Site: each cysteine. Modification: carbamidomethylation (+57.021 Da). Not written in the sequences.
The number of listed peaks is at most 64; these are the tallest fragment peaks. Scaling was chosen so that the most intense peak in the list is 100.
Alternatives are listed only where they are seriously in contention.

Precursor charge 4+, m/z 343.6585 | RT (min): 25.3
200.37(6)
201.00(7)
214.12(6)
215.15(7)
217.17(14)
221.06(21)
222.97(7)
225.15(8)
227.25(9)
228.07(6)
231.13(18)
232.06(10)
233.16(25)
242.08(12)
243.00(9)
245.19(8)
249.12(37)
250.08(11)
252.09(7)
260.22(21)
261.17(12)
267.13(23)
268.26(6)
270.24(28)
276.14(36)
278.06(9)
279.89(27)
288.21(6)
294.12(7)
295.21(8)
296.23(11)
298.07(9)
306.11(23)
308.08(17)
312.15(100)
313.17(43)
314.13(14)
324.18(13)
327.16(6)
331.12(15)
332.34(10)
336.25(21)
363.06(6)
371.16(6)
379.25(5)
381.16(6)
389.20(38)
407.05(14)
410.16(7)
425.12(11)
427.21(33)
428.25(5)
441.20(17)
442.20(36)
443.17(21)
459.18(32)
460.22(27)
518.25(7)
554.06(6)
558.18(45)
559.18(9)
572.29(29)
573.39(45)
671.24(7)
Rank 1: EHGTEFLMDHR (prob. 99%)
Mods: none | Molecular formula: C58H86N18O19S | Mass error: +0.8 ppm | Matched intensity: 32% | Bond coverage: 8 of 10 | Measured neutral mass: 1370.605 Da | Residues whose order the peaks leave open: E1-H2, H10-R11
Fragment matches: b(2)-18 (249.12); b(2) (267.13); y(2)-18 (294.12); y(2)-17 (295.21); a(3) (296.23); b(3)-18 (306.11); y(2) (312.15); b(3) (324.18); y(5)(2+) (336.25); b(4) (425.12); y(3) (427.21); y(3) iso1 (428.25); b(5) (554.06); y(4) (558.18); y(4) iso1 (559.18); y(5) (671.24)

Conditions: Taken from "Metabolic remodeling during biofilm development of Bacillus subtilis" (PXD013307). The sample originates from Bacillus subtilis subsp. subtilis NCIB 3610 = ATCC 6051 = DSM 10. Experimental condition: strain: NCIB 3610; material: pellicle biofilm cells; time: 28 h. Peptides were produced with trypsin as the protease. The method of fragmentation was HCD. Fragment masses are of low resolution, good to about 0.5 m/z.